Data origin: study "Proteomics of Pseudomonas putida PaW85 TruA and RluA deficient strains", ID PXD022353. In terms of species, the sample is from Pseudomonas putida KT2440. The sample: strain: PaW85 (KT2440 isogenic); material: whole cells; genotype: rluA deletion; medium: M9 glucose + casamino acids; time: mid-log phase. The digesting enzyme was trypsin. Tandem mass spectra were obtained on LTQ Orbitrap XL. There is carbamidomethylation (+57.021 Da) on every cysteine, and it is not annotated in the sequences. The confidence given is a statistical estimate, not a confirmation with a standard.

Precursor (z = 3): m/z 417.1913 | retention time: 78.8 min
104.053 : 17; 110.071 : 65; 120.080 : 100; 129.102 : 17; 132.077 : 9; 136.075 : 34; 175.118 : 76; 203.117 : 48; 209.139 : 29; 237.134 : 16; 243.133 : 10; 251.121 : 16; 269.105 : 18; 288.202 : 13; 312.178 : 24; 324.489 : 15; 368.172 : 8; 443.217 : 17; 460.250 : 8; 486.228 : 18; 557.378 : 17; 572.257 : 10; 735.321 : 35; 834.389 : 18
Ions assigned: 120.080 = F immonium, 175.118 = y1+, 110.071 = H immonium, 735.321 = y5+, 136.075 = Y immonium, 209.139 = HV-CO internal, 312.178 = y2+, 834.389 = y6+, 486.228 = y7++, 269.105 = MH internal, 104.053 = M immonium, 443.217 = y3+, 237.134 = HV internal, 251.121 = a2+, 324.489 = y7+++, 572.257 = y4+, 368.172 = MHV internal
Matches:
1. FMHVYEMHR (99%)
Calculated mass: 1248.5532 Da; Error: -0.9 ppm; Matched intensity: 81%; Protein match: UDP-N-acetylglucosamine 1-carboxyvinyltransferase (murA, Q88P88); Residues: 335-343; Taxon: Pseudomonas putida; Order not fixed by the main ion series: F1-M2